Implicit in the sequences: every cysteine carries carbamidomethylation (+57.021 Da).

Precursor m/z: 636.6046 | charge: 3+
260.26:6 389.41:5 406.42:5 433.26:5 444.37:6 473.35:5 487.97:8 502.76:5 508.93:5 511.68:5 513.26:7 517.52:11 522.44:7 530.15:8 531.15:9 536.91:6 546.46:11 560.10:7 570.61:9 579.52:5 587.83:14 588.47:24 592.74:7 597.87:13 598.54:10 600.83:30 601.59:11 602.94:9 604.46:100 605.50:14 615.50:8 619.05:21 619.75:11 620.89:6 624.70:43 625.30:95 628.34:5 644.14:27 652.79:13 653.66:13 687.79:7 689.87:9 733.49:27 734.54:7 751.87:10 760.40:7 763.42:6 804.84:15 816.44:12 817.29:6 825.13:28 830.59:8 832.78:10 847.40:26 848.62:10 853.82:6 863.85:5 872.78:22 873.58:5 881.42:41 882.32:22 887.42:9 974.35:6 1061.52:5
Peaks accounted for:
260.26	y2 +IK
389.41	y3 +E
517.52	y4 +Q
733.49	y6 +ES
847.40	y7 +N
531.15	b4
887.42	b7 +IKD
444.37	b7^2+
974.35	b8 +S
487.97	b8^2+
1061.52	b9 +S
588.47	b10^2+ +N
652.79	b11^2+ +E
760.40	b13^2+ +SQ
825.13	b14^2+ +E
881.42	b15^2+ +I
433.26	b4-H3PO4
513.26	b4-H2O
546.46	b5-H3PO4
832.78	b15-H3PO4^2+
644.14	b5 or b11-H2O^2+
734.54	y6 13C
Candidate: SDT[Phospho]M[Oxidation]IKDSSNESQEIK
Confidence in the match: low, 55%
Not ruled out: S[Phospho]DTM[Oxidation]IKDSSNESQEIK [low, 40%]
Organism: Arabidopsis thaliana; Precursor neutral mass: 1906.792 Da

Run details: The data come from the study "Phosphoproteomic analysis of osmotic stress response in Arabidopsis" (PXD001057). Taxon: Arabidopsis thaliana. Sample details: strain: Columbia-0; genotype: wild type; time: 10 d growth, 5 min treatment; medium: modified Murashige and Skoog liquid medium with 1% sucrose; extract: soluble fraction, phosphopeptides enriched by TiO2; fraction: SCX fraction 8. What were the spectra measured on? LTQ Orbitrap. Fragment tolerance: 0.5 m/z.